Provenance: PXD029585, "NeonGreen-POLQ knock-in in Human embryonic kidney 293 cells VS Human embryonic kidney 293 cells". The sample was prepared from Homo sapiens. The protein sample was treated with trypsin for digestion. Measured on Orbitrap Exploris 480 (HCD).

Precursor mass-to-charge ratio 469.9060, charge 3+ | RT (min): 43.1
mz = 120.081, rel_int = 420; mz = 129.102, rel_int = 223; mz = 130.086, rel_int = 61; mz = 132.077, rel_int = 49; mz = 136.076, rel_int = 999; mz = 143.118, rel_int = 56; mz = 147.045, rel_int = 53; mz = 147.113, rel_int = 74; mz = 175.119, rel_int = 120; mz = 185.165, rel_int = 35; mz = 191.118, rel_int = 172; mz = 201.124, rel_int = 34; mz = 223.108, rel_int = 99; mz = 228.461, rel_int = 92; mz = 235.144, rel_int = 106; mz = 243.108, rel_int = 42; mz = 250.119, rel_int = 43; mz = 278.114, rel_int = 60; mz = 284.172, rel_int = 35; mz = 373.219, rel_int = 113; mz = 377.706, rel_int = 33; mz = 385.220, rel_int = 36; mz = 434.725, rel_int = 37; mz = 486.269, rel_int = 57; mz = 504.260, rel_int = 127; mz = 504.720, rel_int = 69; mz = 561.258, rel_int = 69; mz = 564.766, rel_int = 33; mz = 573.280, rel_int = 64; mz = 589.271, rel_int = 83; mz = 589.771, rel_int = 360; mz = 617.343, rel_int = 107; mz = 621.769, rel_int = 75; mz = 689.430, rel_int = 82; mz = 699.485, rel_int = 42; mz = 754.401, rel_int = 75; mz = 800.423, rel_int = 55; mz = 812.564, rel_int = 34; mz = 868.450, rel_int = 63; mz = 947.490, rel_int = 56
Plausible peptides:
* AFNQFSNLTTHK	high, 99%
Calculated monoisotopic mass: 1406.6943 Da
Matched intensity: 27%
Cleavages seen: 6 of 11
Measured neutral mass: 1406.696 Da
Residues whose order the peaks leave open: A1-Q4, S6-L8
Fragment ions: 120.081 -> F immonium, 129.102 -> y1-H2O, 130.086 -> y1-NH3, 147.113 -> y1, 191.118 -> a2, 284.172 -> y2, 385.220 -> y3, 486.269 -> y4, 800.423 -> y7, 947.490 -> y8